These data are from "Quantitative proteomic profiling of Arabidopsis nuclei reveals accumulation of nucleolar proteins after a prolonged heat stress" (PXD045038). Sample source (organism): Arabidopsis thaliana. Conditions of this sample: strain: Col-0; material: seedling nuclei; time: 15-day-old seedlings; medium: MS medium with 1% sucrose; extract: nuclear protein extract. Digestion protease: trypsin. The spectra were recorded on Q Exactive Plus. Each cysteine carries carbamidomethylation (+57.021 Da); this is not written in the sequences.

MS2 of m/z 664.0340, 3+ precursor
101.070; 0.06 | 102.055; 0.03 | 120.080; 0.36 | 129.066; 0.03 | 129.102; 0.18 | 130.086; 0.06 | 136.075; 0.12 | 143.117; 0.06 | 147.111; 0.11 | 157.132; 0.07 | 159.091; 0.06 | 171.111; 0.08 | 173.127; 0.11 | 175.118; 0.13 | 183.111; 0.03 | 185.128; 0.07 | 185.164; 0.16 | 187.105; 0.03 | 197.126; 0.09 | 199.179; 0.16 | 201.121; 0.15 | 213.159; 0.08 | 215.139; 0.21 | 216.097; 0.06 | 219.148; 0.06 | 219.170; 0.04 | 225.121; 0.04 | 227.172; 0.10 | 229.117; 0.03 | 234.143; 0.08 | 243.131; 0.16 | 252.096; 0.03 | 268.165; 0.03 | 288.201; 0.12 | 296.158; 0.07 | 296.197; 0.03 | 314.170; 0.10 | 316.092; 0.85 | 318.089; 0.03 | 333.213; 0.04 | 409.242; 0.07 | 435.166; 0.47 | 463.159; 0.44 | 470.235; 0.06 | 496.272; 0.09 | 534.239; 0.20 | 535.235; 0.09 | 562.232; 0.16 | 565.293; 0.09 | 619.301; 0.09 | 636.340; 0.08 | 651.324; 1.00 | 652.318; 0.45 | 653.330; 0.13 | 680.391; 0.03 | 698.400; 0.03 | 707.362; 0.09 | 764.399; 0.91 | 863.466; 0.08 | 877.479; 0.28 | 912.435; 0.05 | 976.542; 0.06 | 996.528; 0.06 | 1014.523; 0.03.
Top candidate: ELALSLASQTVLGAATMVSK
Estimated confidence: 99%
Mods: none; Mass error: -0.7 ppm; Observed mass: 1989.080 Da; Residues the ladder does not order: E1-L2, L4-A7, S8-T10, T16-M17
Labelled peaks: imm Q (101.070), a1 (102.055), y1-18 (129.102), y1-17 (130.086), y1 (147.111), a2 (215.139), b2-18 (225.121), y2 (234.143), b2 (243.131), b3-18 (296.158), b3 (314.170), y3 (333.213), b4-18 (409.242), b5-18 (496.272), y5 (565.293), y6-17 (619.301), y6 (636.340), b7-18 (680.391), b7 (698.400), y7 (707.362), y8 (764.399), y9 (877.479), y10 (976.542), b10-18 (996.528), b10 (1014.523)